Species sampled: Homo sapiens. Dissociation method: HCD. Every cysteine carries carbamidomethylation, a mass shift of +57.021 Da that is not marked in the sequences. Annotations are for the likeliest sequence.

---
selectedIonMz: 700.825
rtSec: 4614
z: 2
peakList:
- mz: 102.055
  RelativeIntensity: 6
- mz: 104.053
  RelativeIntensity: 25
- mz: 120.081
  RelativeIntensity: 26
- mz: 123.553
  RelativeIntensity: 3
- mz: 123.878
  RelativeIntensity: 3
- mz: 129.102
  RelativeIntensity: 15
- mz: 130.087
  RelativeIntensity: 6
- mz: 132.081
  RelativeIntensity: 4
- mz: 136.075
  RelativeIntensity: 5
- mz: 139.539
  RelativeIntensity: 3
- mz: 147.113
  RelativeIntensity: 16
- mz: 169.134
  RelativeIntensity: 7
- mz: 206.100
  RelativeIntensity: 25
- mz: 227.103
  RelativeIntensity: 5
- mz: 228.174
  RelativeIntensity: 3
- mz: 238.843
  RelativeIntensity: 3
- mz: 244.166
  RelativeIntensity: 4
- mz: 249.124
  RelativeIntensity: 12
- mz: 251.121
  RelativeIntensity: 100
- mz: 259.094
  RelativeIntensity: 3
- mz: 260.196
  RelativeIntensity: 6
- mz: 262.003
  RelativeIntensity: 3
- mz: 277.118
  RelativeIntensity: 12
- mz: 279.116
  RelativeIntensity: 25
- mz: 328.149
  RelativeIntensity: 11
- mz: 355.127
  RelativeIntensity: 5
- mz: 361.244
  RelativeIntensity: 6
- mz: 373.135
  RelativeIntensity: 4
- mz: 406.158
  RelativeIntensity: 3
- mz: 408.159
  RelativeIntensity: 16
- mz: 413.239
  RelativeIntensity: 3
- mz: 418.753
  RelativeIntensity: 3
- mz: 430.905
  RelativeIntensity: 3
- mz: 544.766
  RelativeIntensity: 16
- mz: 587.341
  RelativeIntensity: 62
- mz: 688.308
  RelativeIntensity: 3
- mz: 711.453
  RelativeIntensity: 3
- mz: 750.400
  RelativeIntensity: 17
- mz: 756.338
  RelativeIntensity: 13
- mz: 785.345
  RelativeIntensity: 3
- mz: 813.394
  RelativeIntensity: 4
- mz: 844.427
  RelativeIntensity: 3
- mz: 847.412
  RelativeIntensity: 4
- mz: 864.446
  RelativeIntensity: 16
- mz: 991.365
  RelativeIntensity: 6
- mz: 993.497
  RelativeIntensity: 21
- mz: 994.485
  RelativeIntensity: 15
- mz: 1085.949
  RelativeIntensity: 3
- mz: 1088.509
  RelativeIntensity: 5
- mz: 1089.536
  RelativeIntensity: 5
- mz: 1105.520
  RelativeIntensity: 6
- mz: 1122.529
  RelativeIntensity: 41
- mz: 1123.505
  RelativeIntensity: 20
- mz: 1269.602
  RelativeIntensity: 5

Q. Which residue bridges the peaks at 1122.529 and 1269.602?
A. Gap 147.073: phenylalanine (F), residue mass 147.068.

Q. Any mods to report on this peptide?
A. No modifications to list.

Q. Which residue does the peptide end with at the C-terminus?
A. K, lysine.

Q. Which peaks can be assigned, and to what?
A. [(251.121, "a2"), (587.341, "y5"), (1122.529, "y9"), (120.081, "imm F"), (104.053, "imm M"), (279.116, "b2"), (993.497, "y8"), (750.400, "y6"), (408.159, "b3"), (864.446, "y7"), (147.113, "y1"), (129.102, "y1-H2O"), (249.124, "internal FE-CO"), (277.118, "internal FE"), (328.149, "internal PET"), (130.087, "y1-NH3"), (260.196, "y2"), (102.055, "imm E"), (361.244, "y3"), (355.127, "internal EEN-H2O"), (1269.602, "y10"), (227.103, "internal PE"), (136.075, "imm Y"), (373.135, "internal EEN"), (847.412, "y7-NH3"), (406.158, "internal FEE"), (259.094, "internal EE")]

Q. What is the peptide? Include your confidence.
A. MFEENYPETLK
Estimated confidence: 0.99
Also possible: none found

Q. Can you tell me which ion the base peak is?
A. m/z 251.121, ion a2, the first 2 residues (MF), charge 1+, minus CO.